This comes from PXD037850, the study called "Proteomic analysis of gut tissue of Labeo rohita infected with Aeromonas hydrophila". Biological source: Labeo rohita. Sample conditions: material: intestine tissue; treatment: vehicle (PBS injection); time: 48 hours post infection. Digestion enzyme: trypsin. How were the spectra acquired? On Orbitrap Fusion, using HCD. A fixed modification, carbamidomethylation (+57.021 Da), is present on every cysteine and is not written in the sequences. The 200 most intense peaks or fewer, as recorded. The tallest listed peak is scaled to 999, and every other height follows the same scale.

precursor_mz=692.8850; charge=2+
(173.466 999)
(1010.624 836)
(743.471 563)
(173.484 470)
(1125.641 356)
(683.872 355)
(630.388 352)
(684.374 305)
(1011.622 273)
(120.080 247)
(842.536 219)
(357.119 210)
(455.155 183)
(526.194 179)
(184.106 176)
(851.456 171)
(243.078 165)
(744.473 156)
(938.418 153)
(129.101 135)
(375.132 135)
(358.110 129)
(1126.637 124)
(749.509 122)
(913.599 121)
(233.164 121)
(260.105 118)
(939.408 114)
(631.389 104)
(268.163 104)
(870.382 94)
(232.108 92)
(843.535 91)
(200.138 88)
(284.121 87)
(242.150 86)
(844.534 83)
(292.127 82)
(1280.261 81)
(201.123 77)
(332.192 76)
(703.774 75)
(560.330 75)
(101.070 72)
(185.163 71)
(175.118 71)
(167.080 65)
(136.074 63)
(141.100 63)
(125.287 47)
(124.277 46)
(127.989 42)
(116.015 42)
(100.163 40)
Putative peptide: QMDPAVIAAIISR
Estimated probability: 0.99
Elemental formula: C60H105N17O18S
Matched intensity: 58%
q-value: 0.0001
Order not shown by the fragments: Q1-M2, P4-A5, A8-S12
Explained peaks: 175.118 -> y1, 630.388 -> y6, 743.471 -> y7, 842.536 -> y8, 1010.624 -> y10, 1125.641 -> y11, 260.105 -> b2, 375.132 -> b3, 243.078 -> b2-NH3, 357.119 -> b3-H2O, 358.110 -> b3-NH3, 455.155 -> b4-NH3, 526.194 -> b5-NH3, 101.070 -> a1, 232.108 -> a2, 683.872 -> parent-H2O++, 201.123 -> int(IS), 268.163 -> int(PAV), 284.121 -> int(DPA), 631.389 -> y6 13C, 684.374 -> parent-H2O++ 13C, 744.473 -> y7 13C, 843.535 -> y8 13C, 844.534 -> y8 13C2, 1011.622 -> y10 13C, 1126.637 -> y11 13C